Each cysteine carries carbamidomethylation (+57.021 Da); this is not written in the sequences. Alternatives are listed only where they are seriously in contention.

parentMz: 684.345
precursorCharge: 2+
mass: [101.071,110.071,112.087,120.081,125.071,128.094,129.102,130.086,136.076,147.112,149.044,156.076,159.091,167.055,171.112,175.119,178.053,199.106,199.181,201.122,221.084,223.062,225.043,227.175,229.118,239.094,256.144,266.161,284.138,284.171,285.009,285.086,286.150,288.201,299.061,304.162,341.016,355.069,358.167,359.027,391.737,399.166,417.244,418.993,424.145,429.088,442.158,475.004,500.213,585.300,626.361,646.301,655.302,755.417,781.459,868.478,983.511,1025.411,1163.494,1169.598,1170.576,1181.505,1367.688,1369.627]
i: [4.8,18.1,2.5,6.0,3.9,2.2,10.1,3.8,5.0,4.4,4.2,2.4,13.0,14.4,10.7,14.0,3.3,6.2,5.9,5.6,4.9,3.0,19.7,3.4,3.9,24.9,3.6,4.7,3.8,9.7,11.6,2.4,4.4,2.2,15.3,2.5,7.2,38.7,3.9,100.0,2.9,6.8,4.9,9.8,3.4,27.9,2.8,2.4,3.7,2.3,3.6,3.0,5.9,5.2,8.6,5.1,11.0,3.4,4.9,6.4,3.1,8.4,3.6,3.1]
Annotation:
147.112  y1
284.171  y2
626.361  y5
868.478  y7
983.511  y8
1169.598  y9
585.300  y9^2
199.106  b2
500.213  b4
129.102  y1-18
130.086  y1-17
266.161  y2-18
171.112  a2
1367.688  precursor
101.071  Q immonium
110.071  H immonium
159.091  W immonium
Likeliest peptide: TPWDIETQIHK
Match confidence: good
Mods: none; Molecular formula: C62H94N16O19; Matched intensity: 22%; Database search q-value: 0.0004; Measured neutral mass: 1366.675 Da

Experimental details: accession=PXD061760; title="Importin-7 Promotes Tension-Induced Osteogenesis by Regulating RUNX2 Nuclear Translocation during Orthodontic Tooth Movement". Species sampled: Rattus norvegicus. Recorded for this sample: material: bone marrow mesenchymal stem cells (lysate); pull-down: anti-IPO7 antibody; extract: immunoprecipitate. Digestion was done with trypsin. The data come from Q Exactive. The peak lists were processed by MaxQuant, which moves fragments of known charge to their 1+ m/z.